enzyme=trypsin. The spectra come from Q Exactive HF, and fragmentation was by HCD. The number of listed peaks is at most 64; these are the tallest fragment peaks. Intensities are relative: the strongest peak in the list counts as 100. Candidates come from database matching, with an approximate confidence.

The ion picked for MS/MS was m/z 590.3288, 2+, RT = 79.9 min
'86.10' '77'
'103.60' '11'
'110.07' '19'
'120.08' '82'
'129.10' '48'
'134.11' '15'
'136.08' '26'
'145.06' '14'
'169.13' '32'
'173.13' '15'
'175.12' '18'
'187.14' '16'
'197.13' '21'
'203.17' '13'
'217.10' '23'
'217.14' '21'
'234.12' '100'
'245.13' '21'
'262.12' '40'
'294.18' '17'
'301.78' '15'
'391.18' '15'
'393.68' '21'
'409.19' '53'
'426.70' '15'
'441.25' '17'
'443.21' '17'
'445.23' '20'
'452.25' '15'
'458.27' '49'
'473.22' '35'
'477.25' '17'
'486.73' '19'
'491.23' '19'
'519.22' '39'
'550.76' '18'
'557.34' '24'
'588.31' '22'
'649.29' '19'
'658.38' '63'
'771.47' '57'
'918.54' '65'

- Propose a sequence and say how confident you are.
  NFFLTVPVSR, 99%

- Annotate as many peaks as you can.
  Imm-L/I at 86.10; Imm-F at 120.08; int VP-CO at 169.13; y1 at 175.12; int VP at 197.13; a2 at 234.12; b2 at 262.12; b3-H2O at 391.18; b3 at 409.19; y4-NH3 at 441.25; y4 at 458.27; y5 at 557.34; y6 at 658.38; y7 at 771.47; y8 at 918.54